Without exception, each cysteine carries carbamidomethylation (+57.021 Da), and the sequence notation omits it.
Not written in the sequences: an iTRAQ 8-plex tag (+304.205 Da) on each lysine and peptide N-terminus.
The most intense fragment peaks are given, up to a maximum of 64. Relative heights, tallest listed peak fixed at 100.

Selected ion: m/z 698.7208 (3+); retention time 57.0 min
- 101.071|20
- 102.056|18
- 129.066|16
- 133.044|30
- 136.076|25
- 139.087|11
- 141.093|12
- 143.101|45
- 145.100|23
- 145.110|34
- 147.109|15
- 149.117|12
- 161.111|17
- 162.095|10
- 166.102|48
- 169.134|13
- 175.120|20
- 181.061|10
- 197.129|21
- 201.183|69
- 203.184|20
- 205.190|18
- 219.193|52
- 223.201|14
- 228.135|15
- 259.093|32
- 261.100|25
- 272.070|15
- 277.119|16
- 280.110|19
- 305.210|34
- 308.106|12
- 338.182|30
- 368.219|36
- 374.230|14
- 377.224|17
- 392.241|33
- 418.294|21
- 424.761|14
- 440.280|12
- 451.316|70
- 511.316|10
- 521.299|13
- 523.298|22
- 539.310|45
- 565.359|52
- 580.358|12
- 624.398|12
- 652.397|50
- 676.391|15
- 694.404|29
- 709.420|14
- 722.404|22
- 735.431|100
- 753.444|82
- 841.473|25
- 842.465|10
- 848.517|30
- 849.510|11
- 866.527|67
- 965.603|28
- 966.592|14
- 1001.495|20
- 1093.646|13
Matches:
- SFLTLVQCFENK 99%
Modifications: only the fixed ones
Elemental formula: C81[13C]14H152N22[15N]2O26S
Calculated monoisotopic mass: 2093.1441 Da
Error: -1.7 ppm
Explained intensity: 51%
Backbone bonds with an ion: 11 of 11
Protein match: Annexin (A0A9E8JZ64)
Protein positions: 253-264
Observed mass: 2093.141 Da
Annotated peaks:
y1 451.316
y2 565.359
y3 694.404
y4 841.473
y5 1001.495
b1 392.241
b2 539.310
b3 652.397
b4 753.444
b5 866.527
b6 965.603
b7 1093.646
y3-18 676.391
b2-18 521.299
b4-18 735.431
b5-18 848.517
a2 511.316
a3 624.398
VQ internal 228.135
FE internal 277.119
CF-28 internal 280.110
CF internal 308.106
immonium Q 101.071
immonium E 102.056
immonium C(cam) 133.044
cleaved tag 305.210

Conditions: Digestion of the proteins employed trypsin. The spectra were recorded on Q Exactive.